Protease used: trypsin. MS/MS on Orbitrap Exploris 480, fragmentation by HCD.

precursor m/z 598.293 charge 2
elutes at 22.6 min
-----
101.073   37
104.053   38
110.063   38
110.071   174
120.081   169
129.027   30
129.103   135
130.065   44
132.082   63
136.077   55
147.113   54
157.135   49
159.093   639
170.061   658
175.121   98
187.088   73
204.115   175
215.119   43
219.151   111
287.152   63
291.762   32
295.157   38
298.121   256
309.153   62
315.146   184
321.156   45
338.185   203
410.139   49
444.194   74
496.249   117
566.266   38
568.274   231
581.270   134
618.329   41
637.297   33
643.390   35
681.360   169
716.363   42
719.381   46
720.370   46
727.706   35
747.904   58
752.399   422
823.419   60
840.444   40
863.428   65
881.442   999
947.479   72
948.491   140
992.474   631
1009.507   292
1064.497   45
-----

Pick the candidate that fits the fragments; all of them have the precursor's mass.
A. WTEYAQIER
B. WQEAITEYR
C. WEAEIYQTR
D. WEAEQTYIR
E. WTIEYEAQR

Select B (WQEAITEYR).

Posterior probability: 0.99
Labelled peaks: 175.121 -> y1 | 338.185 -> y2 | 568.274 -> y4 | 681.360 -> y5 | 752.399 -> y6 | 881.442 -> y7 | 1009.507 -> y8 | 315.146 -> b2 | 444.194 -> b3 | 321.156 -> y2-NH3 | 863.428 -> y7-H2O | 992.474 -> y8-NH3 | 496.249 -> y8-H2O²⁺ | 298.121 -> b2-NH3 | 287.152 -> a2 | 101.073 -> imm Q | 136.077 -> imm Y | 159.093 -> imm W